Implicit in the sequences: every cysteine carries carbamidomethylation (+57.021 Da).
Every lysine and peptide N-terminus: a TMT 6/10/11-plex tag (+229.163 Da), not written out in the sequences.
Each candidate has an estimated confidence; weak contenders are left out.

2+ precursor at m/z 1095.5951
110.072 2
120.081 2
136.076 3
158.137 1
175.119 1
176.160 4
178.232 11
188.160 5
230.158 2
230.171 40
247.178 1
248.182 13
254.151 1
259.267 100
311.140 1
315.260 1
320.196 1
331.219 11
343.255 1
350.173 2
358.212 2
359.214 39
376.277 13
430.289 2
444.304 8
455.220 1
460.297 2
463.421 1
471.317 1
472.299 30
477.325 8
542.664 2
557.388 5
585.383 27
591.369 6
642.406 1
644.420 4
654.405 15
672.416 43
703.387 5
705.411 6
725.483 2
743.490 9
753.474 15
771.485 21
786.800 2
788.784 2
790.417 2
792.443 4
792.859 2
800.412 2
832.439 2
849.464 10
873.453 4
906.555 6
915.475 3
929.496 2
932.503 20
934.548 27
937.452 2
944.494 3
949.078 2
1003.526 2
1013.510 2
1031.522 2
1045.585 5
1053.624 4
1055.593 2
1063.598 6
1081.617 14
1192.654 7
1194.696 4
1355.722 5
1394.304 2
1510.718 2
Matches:
#1 ELLSVYFIM(ox)GSNNTK - firm, 99%
Mods: oxidation on M9
Chemical formula: C93[13C]8H162N20[15N]2O29S
Calculated mass: 2189.1808 Da
Precursor mass error: -2.3 ppm
Intensity explained: 68%
Cleavages seen: 14 of 14
Protein match: Thiamine-phosphate synthase (thiE, P39594)
Species: Bacillus subtilis
Fragment matches:
mz,ion
376.277,y(1)+
477.325,y(2)+
591.369,y(3)+
705.411,y(4)+
792.443,y(5)+
849.464,y(6)+
359.214,b(1)+
472.299,b(2)+
585.383,b(3)+
672.416,b(4)+
771.485,b(5)+
934.548,b(6)+
1081.617,b(7)+
1194.696,b(8)+
460.297,y(2)-NH3+
832.439,y(6)-NH3+
932.503,y(7)-CH4SO+
1045.585,y(8)-CH4SO+
1192.654,y(9)-CH4SO+
1355.722,y(10)-CH4SO+
654.405,b(4)-H2O+
753.474,b(5)-H2O+
1063.598,b(7)-H2O+
331.219,a(1)+
444.304,a(2)+
557.388,a(3)+
644.420,a(4)+
743.490,a(5)+
906.555,a(6)+
1053.624,a(7)+
311.140,internal YF
350.173,internal SVY
120.081,immonium F
136.076,immonium Y
230.171,intact tag

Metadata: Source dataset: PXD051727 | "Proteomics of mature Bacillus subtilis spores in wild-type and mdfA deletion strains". Source species: Bacillus subtilis PY79. Sample details: strain: PY79; material: mature spores; extract: high pH reversed-phase peptide fraction; fraction: 7. Enzyme: trypsin. Tandem mass spectra were obtained on Orbitrap Fusion.